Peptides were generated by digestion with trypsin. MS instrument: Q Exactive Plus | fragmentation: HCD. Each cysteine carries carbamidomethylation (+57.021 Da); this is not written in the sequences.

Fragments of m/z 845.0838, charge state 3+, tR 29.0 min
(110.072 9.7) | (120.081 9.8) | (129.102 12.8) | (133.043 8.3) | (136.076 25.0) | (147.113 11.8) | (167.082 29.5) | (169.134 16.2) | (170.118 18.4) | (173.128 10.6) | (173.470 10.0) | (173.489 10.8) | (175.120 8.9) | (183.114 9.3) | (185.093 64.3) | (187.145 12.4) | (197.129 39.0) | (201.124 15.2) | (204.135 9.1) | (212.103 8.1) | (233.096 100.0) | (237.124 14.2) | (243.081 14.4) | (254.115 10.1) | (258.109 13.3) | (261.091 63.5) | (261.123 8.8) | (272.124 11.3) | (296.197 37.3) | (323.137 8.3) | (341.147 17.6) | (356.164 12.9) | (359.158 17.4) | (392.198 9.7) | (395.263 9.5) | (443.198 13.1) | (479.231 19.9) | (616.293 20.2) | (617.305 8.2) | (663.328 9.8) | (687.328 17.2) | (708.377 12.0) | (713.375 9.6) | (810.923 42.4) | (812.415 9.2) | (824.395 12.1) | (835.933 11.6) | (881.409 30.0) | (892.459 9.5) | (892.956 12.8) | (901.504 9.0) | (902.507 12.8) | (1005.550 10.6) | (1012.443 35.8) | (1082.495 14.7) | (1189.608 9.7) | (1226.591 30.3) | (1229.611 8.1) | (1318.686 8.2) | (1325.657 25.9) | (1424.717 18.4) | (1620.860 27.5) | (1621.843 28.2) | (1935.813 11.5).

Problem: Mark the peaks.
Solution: 147.113 [y1 +K] | 204.135 [y2 +G] | 392.198 [y4 +GM] | 479.231 [y5 +S] | 616.293 [y6 +H] | 687.328 [y7 +A] | 824.395 [y8 +H] | 881.409 [y9 +G] | 1012.443 [y10 +M] | 1226.591 [y11 +K[hydroxyisobutyryl]] | 1325.657 [y12 +V] | 663.328 [y12²⁺] | 1424.717 [y13 +V] | 1620.860 [y15 +PV] | 810.923 [y15²⁺] | 892.459 [y16²⁺ +Y] | 261.091 [b2 +EM] | 129.102 [y1-H2O] | 243.081 [b2-H2O] | 356.164 [b3-H2O] | 443.198 [b4-H2O] | 233.096 [a2] | 169.134 [internal PV-CO] | 173.128 [internal LS-CO] | 183.114 [internal LS-H2O] | 197.129 [internal PV] | 201.124 [internal LS] | 261.123 [internal YP] | 296.197 [internal PVV] | 110.072 [H immonium] | 136.076 [Y immonium] | 892.956 [y16²⁺ isotope]

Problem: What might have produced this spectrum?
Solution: EMLSSTTYPVVVK[hydroxyisobutyryl]MGHAHSGMGK, probability 0.90